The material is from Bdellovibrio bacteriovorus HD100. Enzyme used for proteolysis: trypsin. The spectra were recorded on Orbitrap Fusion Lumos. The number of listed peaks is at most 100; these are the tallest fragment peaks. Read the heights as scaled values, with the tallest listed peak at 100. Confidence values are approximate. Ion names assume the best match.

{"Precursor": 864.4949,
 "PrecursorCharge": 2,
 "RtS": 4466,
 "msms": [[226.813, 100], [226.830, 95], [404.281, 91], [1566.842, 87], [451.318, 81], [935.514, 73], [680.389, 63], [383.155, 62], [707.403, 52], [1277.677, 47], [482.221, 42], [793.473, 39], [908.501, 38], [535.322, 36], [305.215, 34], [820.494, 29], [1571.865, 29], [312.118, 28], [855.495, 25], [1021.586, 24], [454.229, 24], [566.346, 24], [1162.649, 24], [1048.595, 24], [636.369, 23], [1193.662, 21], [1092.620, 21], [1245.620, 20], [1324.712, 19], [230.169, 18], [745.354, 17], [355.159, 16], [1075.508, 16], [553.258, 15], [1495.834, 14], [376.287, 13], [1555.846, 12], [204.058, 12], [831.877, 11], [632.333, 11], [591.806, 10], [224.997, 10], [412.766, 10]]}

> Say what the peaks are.
- y1, 451.318
- y2, 566.346
- y3, 680.389
- y4, 793.473
- y5, 908.501
- y6, 1021.586
- y7, 1092.620
- y8, 1193.662
- y9, 1324.712
- b1, 404.281
- b2, 535.322
- b3, 636.369
- b4, 707.403
- b5, 820.494
- b6, 935.514
- b7, 1048.595
- b8, 1162.649
- b9, 1277.677
- a1, 376.287
- prec-H2O++, 855.495
- intact tag, 305.215

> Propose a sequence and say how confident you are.
[+304.2071]-VMTALDINDK[+304.2071]
Match confidence: secure, 99%
Other contenders: none

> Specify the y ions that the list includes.
y1, y2, y3, y4, y5, y6, y7, y8 and y9.

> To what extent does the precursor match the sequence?
m/z (calc) = 864.4965; error = -1.9 ppm.

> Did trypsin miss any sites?
Zero missed sites.